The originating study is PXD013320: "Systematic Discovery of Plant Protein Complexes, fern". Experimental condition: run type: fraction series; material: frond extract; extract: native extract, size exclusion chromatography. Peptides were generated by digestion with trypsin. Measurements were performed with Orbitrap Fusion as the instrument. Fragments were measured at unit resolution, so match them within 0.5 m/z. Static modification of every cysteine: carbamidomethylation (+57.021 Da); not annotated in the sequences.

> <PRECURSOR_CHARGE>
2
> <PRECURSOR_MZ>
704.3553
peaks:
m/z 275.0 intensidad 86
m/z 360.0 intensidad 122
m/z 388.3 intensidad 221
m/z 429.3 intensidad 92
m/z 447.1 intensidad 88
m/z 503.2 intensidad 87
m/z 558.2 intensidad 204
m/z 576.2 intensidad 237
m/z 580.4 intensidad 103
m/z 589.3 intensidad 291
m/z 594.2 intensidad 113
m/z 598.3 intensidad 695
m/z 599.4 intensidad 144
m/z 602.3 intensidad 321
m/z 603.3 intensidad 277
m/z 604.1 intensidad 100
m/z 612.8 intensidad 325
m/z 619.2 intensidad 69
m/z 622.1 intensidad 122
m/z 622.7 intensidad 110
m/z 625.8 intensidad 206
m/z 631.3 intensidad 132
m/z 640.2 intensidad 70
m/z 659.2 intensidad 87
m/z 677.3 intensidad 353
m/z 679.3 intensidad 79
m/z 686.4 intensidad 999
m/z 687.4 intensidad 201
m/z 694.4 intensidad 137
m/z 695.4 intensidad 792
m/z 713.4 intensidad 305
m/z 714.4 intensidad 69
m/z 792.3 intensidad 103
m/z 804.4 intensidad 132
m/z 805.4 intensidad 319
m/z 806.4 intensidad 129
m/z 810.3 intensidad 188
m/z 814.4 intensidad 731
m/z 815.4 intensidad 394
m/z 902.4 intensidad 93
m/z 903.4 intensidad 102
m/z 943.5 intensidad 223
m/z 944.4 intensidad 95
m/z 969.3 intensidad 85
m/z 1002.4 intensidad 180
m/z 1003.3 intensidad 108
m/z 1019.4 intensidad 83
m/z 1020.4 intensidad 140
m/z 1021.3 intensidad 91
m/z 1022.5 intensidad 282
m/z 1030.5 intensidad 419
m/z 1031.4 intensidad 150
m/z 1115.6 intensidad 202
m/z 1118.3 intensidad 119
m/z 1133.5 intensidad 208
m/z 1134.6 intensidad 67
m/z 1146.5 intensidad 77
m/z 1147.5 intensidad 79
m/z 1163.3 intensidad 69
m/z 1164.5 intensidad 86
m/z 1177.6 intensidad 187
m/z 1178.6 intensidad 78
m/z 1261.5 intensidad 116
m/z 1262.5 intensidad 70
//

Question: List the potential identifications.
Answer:
1) ETFSETDPILQK [0.99]

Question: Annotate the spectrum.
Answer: 275.0 (y_2), 360.0 (b_3-H2O), 388.3 (y_3), 447.1 (b_4-H2O), 576.2 (b_5-H2O), 580.4 (y_5-H2O), 589.3 (y_10++), 594.2 (b_5), 598.3 (y_5), 599.4 (y_5 M+1), 677.3 (b_6-H2O), 695.4 (parent-H2O++), 713.4 (y_6), 714.4 (y_6 M+1), 792.3 (b_7-H2O), 810.3 (b_7), 814.4 (y_7), 815.4 (y_7 M+1), 943.5 (y_8), 944.4 (y_8 M+1), 1002.4 (b_9-H2O), 1003.3 (b_9-H2O M+1), 1020.4 (b_9), 1021.3 (b_9 M+1), 1030.5 (y_9), 1031.4 (y_9 M+1), 1115.6 (b_10-H2O), 1133.5 (b_10), 1134.6 (b_10 M+1), 1177.6 (y_10), 1178.6 (y_10 M+1), 1261.5 (b_11), 1262.5 (b_11 M+1)

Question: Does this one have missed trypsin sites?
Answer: The peptide contains none.

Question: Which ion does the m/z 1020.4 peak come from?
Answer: That peak, m/z 1020.4, is b_9: the first 9 residues (ETFSETDPI), charge 1+.

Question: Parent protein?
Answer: Uncharacterized protein (KP509_17G022500, A0A8T2SXK9), residues 45 to 56.

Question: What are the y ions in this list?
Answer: y2, y3, y5, y6, y7, y8, y9 and y10.